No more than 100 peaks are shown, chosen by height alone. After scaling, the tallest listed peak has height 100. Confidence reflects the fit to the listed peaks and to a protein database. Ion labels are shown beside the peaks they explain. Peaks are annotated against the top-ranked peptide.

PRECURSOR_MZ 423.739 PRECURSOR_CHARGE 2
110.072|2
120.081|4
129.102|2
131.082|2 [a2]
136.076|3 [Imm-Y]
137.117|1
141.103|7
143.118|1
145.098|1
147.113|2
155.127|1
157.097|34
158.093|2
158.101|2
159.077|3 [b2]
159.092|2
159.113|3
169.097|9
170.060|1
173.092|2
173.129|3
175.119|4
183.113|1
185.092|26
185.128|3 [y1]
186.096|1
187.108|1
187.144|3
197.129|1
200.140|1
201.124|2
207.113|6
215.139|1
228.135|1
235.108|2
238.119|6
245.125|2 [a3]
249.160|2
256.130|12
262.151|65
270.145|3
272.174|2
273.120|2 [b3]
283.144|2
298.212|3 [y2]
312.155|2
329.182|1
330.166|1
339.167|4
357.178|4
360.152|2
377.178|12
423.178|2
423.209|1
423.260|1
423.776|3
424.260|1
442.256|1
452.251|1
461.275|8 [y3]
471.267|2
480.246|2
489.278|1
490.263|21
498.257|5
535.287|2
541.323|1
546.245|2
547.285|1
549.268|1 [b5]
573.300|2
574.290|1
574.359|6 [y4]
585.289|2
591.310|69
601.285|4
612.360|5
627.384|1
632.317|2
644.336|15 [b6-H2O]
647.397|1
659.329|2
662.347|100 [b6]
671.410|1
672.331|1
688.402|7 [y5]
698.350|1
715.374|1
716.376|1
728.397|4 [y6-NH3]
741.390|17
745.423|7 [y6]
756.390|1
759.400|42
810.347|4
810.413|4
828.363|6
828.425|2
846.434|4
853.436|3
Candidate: TGNLYLR(+10.01) 0.99
Mods: a heavy SILAC label on R7 | Intensity explained: 26% | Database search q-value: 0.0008 | Organism: Homo sapiens | Neutral mass: 845.463 Da | Order taken from the database: none

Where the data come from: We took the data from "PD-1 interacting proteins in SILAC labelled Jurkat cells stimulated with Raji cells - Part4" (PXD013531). Origin (species): Homo sapiens. The study identifies proteins that interact with PD-1 in Jurkat T cells expressing Twin-Strep-tagged PD-1 after contact with SILAC heavy-labelled Raji B cells, expressing or lacking PD-L1, that present the superantigen SEE. Cells were analysed before stimulation and after 2 min of stimulation, in three independent replicates. Sample conditions: strain: Jurkat T cells with heavy-labelled Raji B cells; material: PD-1-OST affinity-purified complexes from cell lysate; extract: Strep-Tactin affinity purification. Proteolysis: trypsin. Spectrometer: Orbitrap Fusion Lumos. Peaks come from MaxQuant's processed lists, in which most multiply charged fragments are given as 1+.